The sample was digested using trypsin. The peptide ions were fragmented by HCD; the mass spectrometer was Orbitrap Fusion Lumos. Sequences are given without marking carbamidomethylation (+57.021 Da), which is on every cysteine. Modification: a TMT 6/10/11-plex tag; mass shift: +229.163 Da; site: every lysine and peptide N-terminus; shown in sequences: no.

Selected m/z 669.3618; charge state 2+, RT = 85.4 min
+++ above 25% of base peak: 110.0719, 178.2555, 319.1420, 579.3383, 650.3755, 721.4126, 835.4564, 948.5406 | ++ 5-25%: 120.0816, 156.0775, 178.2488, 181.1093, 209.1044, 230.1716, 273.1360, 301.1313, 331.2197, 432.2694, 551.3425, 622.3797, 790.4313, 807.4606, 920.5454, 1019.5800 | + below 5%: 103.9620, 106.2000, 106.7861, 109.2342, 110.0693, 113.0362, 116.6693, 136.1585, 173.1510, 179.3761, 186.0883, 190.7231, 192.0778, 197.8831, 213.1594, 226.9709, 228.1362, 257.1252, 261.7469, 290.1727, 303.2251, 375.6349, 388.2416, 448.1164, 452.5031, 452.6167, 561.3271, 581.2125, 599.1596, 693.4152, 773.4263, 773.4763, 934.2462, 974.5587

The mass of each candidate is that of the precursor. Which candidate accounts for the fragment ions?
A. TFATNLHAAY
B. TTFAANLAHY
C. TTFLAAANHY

B. In terms of matched b and y ions, the counts are 2 for A, 9 for B and 5 for C.

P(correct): 99%
Matched peaks:
319.1420  y2
331.2197  b1
432.2694  b2
579.3383  b3
650.3755  b4
721.4126  b5
835.4564  b6
948.5406  b7
1019.5800  b8
301.1313  y2-H2O
561.3271  b3-H2O
303.2251  a1
551.3425  a3
622.3797  a4
693.4152  a5
807.4606  a6
920.5454  a7
181.1093  int. AH-CO
186.0883  int. AN
209.1044  int. AH
228.1362  int. NL
257.1252  int. AAN
110.0719  imm. H
120.0816  imm. F
230.1716  intact tag